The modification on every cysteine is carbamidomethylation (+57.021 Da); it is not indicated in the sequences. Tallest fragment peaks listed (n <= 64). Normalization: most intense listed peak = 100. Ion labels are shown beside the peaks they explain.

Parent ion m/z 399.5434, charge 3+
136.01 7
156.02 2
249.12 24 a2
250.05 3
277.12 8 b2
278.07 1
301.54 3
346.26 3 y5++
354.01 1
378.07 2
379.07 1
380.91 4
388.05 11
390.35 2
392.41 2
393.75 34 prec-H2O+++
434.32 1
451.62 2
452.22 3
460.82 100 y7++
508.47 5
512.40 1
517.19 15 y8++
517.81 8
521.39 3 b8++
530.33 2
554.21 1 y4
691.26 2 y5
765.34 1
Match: YLTQHERIH
Certainty: 99%
Modified residues: none | Elemental formula: C53H81N17O15 | Share of listed intensity explained: 75% | Bonds covered: 5 of 8 | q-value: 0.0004 | Stretches of unproven order: T3-Q4, E6-I8

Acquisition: Sample details: run type: standard; material: synthetic tryptic peptide pool. The measurements used Orbitrap Fusion ETD as the mass spectrometer and CID for fragmentation. Fragment masses are of low resolution, good to about 0.5 m/z. Source: synthetic peptides.